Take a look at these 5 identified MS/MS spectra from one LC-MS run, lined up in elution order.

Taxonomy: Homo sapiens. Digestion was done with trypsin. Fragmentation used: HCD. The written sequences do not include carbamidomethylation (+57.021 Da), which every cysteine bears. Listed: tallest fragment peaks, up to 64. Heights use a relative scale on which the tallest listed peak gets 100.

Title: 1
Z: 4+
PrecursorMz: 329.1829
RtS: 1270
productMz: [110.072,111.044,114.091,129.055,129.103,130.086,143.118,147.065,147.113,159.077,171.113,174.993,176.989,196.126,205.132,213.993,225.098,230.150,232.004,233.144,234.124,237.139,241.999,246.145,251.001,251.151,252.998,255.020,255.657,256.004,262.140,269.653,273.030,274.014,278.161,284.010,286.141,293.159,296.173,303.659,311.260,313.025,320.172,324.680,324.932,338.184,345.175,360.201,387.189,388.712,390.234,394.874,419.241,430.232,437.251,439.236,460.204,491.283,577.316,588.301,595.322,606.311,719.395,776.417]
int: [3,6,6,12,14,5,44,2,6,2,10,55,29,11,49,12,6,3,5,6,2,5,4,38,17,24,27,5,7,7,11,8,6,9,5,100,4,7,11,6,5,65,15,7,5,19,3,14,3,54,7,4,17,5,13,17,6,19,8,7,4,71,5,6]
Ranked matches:
1. LHSVTGIDTKDK [firm, 99%]
Fragment annotation: 110.072 -> immonium H; 129.103 -> y1-H2O; 130.086 -> y1-NH3; 143.118 -> int(GI-CO); 147.113 -> y1; 159.077 -> int(TG); 171.113 -> int(GI); 225.098 -> int(HS); 230.150 -> int(TK); 237.139 -> y4-H2O 2+; 246.145 -> y4 2+; 251.151 -> b2; 262.140 -> y2; 269.653 -> b5 2+; 286.141 -> int(GID); 293.159 -> y8 3+; 303.659 -> y5 2+; 320.172 -> b3-H2O; 324.680 -> precursor-H2O 4+; 324.932 -> precursor-H2O 4+ isotope; 338.184 -> b3; 345.175 -> int(DTK); 360.201 -> y6 2+; 387.189 -> int(TGID); 388.712 -> y7 2+; 390.234 -> y3; 419.241 -> b4-H2O; 430.232 -> y8-H2O 2+; 437.251 -> b4; 439.236 -> y8 2+; 460.204 -> int(DTKD); 491.283 -> y4; 588.301 -> y5-H2O; 595.322 -> b6; 606.311 -> y5; 719.395 -> y6; 776.417 -> y7

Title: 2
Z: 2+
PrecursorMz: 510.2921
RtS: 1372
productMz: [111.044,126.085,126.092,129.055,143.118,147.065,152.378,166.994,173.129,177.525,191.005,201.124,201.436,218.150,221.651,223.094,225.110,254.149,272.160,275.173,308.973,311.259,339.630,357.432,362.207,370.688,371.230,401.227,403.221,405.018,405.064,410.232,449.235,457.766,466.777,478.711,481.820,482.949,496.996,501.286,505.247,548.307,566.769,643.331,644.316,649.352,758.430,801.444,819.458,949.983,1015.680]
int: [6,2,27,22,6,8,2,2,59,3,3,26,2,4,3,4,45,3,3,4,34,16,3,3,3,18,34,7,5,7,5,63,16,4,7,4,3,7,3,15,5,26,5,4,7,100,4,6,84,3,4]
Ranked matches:
1. SLK(ac)TVSSGAK [firm, 99%]
Fragment annotation: 126.092 -> immonium K(ac)-NH3; 143.118 -> immonium K(ac); 173.129 -> a2; 201.124 -> b2; 218.150 -> y2; 254.149 -> int(K(ac)T-H2O); 272.160 -> int(K(ac)T); 275.173 -> y3; 362.207 -> y4; 371.230 -> b3; 401.227 -> y8-H2O 2+; 410.232 -> y8 2+; 449.235 -> y5; 457.766 -> y9-H2O 2+; 466.777 -> y9 2+; 501.286 -> precursor-H2O 2+; 548.307 -> y6; 649.352 -> y7; 801.444 -> y8-H2O; 819.458 -> y8

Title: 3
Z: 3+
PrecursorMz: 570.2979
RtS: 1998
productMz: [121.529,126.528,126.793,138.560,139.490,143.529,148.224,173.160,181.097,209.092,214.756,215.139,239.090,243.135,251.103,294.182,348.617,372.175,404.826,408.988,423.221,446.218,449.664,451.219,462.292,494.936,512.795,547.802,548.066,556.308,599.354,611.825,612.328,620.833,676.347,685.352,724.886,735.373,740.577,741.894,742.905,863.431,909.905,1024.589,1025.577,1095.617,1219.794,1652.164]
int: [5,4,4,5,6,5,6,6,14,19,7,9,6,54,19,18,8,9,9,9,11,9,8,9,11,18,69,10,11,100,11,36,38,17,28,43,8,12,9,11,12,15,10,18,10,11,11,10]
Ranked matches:
1. EPLEQ(deam)SPTNIHTTLK [firm, 99%]
Fragment annotation: 209.092 -> b2-H2O; 215.139 -> int(TL); 243.135 -> int(LE); 372.175 -> int(LEQ(deam)); 451.219 -> b4-H2O; 462.292 -> y4; 494.936 -> y13 3+; 512.795 -> y9 2+; 547.802 -> y10-NH3 2+; 556.308 -> y10 2+; 599.354 -> y5; 611.825 -> y11-H2O 2+; 612.328 -> y11-H2O 2+ isotope; 620.833 -> y11 2+; 676.347 -> y12-H2O 2+; 685.352 -> y12 2+; 741.894 -> y13 2+; 1024.589 -> y9

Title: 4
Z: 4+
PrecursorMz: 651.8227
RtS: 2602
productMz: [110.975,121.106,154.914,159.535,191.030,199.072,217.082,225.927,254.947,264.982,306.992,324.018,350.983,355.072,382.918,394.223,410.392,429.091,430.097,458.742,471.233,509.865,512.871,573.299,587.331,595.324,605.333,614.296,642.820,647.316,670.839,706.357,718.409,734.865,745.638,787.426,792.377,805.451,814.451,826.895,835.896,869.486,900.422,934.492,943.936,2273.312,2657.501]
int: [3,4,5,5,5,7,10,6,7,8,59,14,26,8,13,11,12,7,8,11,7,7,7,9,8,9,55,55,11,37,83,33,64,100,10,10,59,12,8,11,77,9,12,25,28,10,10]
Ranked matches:
1. KSFELLSESDGALM(ox)EHPEVSQVR [good, 90%]
Fragment annotation: 199.072 -> int(SE-H2O); 217.082 -> int(SE); 394.223 -> b7-H2O 2+; 458.742 -> b8-H2O 2+; 471.233 -> y12 3+; 605.333 -> b5; 614.296 -> y10 2+; 647.316 -> precursor-H2O 4+; 670.839 -> y11 2+; 706.357 -> y12 2+; 718.409 -> b6; 734.865 -> y13 2+; 792.377 -> y14 2+; 805.451 -> b7; 814.451 -> y7; 826.895 -> y15-H2O 2+; 835.896 -> y15 2+; 900.422 -> y16 2+; 934.492 -> b8; 943.936 -> y17 2+

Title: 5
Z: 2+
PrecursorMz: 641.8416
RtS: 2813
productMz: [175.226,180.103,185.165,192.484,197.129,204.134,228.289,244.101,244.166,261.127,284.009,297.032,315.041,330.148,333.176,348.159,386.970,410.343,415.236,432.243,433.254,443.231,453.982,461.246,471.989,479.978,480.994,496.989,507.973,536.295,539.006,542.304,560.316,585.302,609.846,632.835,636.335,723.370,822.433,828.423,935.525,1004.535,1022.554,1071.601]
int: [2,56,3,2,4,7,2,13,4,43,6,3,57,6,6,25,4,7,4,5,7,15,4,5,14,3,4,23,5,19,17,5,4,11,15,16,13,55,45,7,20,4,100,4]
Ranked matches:
1. LM(ox)SLVSGFVEGK [firm, 99%]
Fragment annotation: 197.129 -> b2-CH4SO; 204.134 -> y2; 261.127 -> b2; 330.148 -> b3-H2O; 333.176 -> y3; 348.159 -> b3; 432.243 -> y4; 443.231 -> b4-H2O; 461.246 -> b4; 542.304 -> b5-H2O; 560.316 -> b5; 585.302 -> y11 2+; 632.835 -> precursor-H2O 2+; 636.335 -> y6; 723.370 -> y7; 822.433 -> y8; 935.525 -> y9; 1004.535 -> y10-H2O; 1022.554 -> y10